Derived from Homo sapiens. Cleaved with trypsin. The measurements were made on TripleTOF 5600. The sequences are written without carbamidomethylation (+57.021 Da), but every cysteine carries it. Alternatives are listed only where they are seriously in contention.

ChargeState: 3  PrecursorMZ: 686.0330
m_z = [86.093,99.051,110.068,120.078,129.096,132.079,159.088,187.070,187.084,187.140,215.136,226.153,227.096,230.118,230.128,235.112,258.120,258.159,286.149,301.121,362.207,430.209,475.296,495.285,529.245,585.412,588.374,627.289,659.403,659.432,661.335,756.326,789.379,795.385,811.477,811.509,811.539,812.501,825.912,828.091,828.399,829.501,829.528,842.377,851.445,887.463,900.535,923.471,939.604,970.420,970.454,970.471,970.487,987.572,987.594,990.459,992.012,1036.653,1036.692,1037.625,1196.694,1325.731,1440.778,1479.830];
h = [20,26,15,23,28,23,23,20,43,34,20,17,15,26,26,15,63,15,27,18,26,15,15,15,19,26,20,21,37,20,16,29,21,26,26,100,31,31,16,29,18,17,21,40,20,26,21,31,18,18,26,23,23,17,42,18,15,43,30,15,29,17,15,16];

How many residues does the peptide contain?
Residues: 20.

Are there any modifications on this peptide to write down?
No modification to report.

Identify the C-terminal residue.
K, lysine.

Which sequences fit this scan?
TLGSHMSQQVSAAVALLSQK
P(correct): 99%

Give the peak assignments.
{"362.21": "y3", "475.30": "y4", "588.37": "y5", "659.40": "y6", "829.50": "y8", "900.54": "y9", "987.59": "y10", "215.14": "b2", "627.29": "b6", "842.38": "b8", "970.45": "b9", "811.51": "y8-H2O", "812.50": "y8-NH3", "1196.69": "y12-H2O", "1325.73": "y13-NH3"}

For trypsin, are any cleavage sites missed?
Missed sites: 0.

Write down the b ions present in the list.
b2, b6, b8 and b9.

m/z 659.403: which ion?
The peak at m/z 659.403 is y6: the last 6 residues (ALLSQK), charge 1+.